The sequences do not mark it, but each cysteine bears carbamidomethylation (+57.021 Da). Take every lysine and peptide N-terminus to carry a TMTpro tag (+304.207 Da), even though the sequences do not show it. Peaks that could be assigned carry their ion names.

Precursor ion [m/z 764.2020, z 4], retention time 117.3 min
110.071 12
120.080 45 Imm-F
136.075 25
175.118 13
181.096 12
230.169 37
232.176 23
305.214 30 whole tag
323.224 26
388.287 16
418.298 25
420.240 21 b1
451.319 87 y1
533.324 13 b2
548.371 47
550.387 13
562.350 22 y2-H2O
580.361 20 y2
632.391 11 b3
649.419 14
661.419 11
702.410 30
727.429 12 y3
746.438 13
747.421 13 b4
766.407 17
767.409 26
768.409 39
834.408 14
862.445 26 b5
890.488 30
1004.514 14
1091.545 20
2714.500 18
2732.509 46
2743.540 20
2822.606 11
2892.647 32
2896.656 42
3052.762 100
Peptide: DLVDDLKSELTGKFEK, 99%
PTMs: only the fixed ones
Formula: C113[13C]28H233N23[15N]8O41
Calculated mass: 3052.7802 Da
Mass error: -0.4 ppm
Share of listed intensity explained: 29%
Backbone bonds with an ion: 8 of 15
Protein: Annexin A5 (Anxa5, P48036)
Protein positions: 62-77
Species: Mus musculus
Observed mass: 3052.779 Da
Likely co-fragmented peptide: GLSVNDFYSGLESSGWLR, charge 3, m/z 764.39; its peaks: y1 at 175.118 | b4 at 661.419 | y7 at 834.408 | b6 at 890.488 | y9 at 1004.514 | y10 at 1091.545

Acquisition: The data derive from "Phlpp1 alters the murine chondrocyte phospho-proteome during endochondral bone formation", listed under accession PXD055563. Origin (species): Mus musculus. Recorded for this sample: material: chondrocytes; extract: total protein (unenriched); fraction: 11. Digest: trypsin. These spectra were measured on Orbitrap Fusion Lumos.